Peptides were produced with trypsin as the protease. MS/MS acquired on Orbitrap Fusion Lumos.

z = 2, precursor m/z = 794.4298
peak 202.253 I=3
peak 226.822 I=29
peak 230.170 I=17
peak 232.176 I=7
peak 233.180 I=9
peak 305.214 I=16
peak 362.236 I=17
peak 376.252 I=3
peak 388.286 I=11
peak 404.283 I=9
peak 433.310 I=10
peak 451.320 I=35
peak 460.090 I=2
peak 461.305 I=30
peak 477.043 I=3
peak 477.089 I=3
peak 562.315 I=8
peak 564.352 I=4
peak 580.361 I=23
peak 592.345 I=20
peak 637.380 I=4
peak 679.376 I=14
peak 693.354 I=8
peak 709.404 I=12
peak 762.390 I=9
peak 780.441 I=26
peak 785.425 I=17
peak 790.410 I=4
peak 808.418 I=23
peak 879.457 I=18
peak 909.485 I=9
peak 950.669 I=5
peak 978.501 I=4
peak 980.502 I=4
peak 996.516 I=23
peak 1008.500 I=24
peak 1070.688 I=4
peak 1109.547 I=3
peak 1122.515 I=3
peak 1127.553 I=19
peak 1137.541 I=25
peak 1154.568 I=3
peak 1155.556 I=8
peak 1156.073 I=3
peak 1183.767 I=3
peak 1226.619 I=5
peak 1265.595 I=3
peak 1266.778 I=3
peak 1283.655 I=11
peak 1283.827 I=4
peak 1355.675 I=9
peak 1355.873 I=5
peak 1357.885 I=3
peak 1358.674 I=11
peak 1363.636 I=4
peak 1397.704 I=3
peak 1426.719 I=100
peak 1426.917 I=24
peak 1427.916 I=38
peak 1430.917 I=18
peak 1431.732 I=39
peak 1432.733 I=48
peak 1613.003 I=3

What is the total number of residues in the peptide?
9 amino acid residues.

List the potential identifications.
[+304.2071]-GVMSEAEEK[+304.2071], probability 99%

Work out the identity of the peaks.
  305.214 tag ion
  362.236 b1
  433.310 a2
  451.320 y1
  461.305 b2
  564.352 a3
  580.361 y2
  592.345 b3
  679.376 b4
  709.404 y3
  780.441 y4
  785.425 precursor-H2O^2+
  790.410 b5-H2O
  808.418 b5
  879.457 b6
  909.485 y5
  978.501 y6-H2O
  980.502 a7
  996.516 y6
  1008.500 b7
  1109.547 y7-H2O
  1127.553 y7
  1137.541 b8
  1226.619 y8

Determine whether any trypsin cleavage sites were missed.
Zero.

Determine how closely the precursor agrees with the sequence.
Using the theoretical m/z of 794.4308, one obtains an error of -1.3 ppm.